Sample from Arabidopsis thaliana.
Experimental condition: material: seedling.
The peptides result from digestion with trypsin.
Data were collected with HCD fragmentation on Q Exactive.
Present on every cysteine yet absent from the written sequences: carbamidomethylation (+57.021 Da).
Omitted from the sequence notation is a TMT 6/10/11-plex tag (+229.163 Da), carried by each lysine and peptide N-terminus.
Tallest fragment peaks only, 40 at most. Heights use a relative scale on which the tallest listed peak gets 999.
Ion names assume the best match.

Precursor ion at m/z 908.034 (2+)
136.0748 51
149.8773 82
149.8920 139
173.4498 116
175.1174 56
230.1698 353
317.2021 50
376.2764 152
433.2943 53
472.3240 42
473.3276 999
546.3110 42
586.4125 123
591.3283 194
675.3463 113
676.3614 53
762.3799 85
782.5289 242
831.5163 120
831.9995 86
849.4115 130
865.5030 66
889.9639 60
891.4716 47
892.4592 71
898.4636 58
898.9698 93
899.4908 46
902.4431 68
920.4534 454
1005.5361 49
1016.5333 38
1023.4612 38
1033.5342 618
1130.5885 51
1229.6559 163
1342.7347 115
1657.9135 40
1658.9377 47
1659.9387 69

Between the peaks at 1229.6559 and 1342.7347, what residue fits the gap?
The difference is 113.0788, which corresponds to leucine or isoleucine (L/I), residue mass 113.0841.

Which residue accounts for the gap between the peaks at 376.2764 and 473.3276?
Peak-to-peak difference 97.0512; matches proline (P), residue mass 97.0528.

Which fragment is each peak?
376.2764 [y1 +K], 473.3276 [y2 +P], 586.4125 [y3 +I], 782.5289 [y5 +PV], 317.2021 [b1 +S], 546.3110 [b3 +TQ], 675.3463 [b4 +E], 762.3799 [b5 +S], 849.4115 [b6 +S], 920.4534 [b7 +A], 1033.5342 [b8 +L], 1130.5885 [b9 +P], 1229.6559 [b10 +V], 1342.7347 [b11 +I], 902.4431 [b7-H2O], 892.4592 [a7], 1005.5361 [a8], 230.1698 [whole tag]

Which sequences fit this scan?
STQESSALPVIPK (0.99)